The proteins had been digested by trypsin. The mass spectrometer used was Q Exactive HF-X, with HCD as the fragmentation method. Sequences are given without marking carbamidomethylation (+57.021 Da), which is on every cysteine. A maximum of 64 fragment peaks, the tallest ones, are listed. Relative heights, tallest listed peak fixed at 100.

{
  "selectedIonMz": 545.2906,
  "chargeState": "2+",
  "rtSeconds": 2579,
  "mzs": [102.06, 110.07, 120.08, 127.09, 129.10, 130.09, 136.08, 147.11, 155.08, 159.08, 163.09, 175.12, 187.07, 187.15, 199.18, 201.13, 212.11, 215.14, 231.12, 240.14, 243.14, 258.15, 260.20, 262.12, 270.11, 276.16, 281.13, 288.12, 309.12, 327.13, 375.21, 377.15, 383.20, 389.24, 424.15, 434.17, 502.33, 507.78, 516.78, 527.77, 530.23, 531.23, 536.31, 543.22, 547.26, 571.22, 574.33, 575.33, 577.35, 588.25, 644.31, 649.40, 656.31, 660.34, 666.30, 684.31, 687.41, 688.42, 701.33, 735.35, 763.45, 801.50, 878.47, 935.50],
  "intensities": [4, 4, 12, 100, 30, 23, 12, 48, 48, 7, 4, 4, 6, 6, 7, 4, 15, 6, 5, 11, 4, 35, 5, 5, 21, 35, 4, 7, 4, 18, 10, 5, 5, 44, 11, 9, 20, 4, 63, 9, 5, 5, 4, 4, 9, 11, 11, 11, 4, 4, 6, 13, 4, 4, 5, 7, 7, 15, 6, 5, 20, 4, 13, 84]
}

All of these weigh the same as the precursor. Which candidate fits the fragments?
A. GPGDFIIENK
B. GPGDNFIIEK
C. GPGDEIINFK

Best fit: B

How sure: 0.99
What each peak is: 147.11 -> y1 +K | 276.16 -> y2 +E | 389.24 -> y3 +I | 502.33 -> y4 +I | 649.40 -> y5 +F | 763.45 -> y6 +N | 878.47 -> y7 +D | 935.50 -> y8 +G | 516.78 -> y9++ +P | 155.08 -> b2 +GP | 212.11 -> b3 +G | 327.13 -> b4 +D | 588.25 -> b6 +NF | 701.33 -> b7 +I | 129.10 -> y1-H2O | 130.09 -> y1-NH3 | 258.15 -> y2-H2O | 507.78 -> y9-H2O++ | 309.12 -> b4-H2O | 424.15 -> b5-NH3 | 571.22 -> b6-NH3 | 684.31 -> b7-NH3 | 127.09 -> a2 | 215.14 -> internal-IE-CO | 243.14 -> internal-IE | 262.12 -> internal-NF | 270.11 -> internal-PGD | 375.21 -> internal-NFI | 377.15 -> internal-DNF | 434.17 -> internal-GDNF | 531.23 -> internal-PGDNF | 644.31 -> internal-PGDNFI | 102.06 -> E immonium | 120.08 -> F immonium